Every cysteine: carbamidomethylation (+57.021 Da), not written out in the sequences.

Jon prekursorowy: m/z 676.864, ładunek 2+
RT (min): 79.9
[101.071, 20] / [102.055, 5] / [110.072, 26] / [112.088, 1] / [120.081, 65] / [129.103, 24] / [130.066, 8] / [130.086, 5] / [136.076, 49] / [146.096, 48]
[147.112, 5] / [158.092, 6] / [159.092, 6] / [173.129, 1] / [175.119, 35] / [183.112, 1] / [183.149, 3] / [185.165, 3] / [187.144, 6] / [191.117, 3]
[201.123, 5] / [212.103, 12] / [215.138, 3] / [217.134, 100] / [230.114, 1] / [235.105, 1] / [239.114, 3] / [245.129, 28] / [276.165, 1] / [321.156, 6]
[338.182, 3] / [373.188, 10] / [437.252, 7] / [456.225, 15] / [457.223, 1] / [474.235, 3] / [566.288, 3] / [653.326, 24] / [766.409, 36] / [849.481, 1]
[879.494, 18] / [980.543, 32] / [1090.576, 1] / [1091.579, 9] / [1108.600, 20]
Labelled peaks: 217.134 [a2], 120.081 [Imm-F], 136.076 [Imm-Y], 766.409 [y6], 175.119 [y1], 980.543 [y8], 245.129 [b2], 653.326 [y5], 1108.600 [y9], 101.071 [Imm-Q], 879.494 [y7], 456.225 [b4-H2O], 212.103 [int QT-H2O], 373.188 [b3], 1091.579 [y9-NH3], 437.252 [y3], 158.092 [y1-NH3], 321.156 [y2-NH3], 187.144 [int TI-CO], 201.123 [int LS], 102.055 [Imm-E], 474.235 [b4], 215.138 [int TI], 338.182 [y2], 112.088 [Imm-R-NH3], 230.114 [int QT], 183.112 [int LS-H2O], 173.129 [int LS-CO]
Sequence: (+26)-AFQTILSEVYR
Conf.: favoured
Alternative assignments: nothing close

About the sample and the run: Sample species: Arabidopsis thaliana. Recorded for this sample: strain: Col-0; material: roots; treatment: naphthyl acetic acid; dose: 5 µM; time: 3 days after treatment (17 days growth); medium: 0.3x Murashige and Skoog, 1% sucrose, liquid; extract: anti-GFP co-immunoprecipitation of crosslinked microsomes. The protein sample was treated with trypsin for digestion. Measured on Q Exactive.